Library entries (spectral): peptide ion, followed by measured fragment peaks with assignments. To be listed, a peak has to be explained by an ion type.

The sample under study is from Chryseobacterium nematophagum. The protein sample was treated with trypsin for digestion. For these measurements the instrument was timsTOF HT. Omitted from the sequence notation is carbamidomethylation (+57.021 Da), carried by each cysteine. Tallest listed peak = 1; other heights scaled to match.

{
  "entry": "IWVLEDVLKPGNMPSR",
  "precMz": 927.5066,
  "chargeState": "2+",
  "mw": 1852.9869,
  "peaks": [[300.173, 0.017, "b2"], [399.246, 0.019, "b3"], [512.324, 0.019, "b4"], [607.326, 0.011, "y11^2+"], [671.837, 0.013, "y12^2+"], [756.394, 0.017, "b6"], [758.362, 0.184, "y7"], [777.925, 0.019, "y14^2+"], [855.466, 0.023, "b7"], [886.459, 0.064, "y8"], [968.545, 0.030, "b8"], [999.533, 0.035, "y9"], [1098.595, 0.010, "y10"], [1213.640, 0.024, "y11"], [1342.683, 0.017, "y12"], [1455.768, 0.047, "y13"], [1554.842, 0.046, "y14"], [1740.926, 0.021, "y15"], [1853.997, 1.000, "prec"]]
}
Confidence in the match: very strong, 99%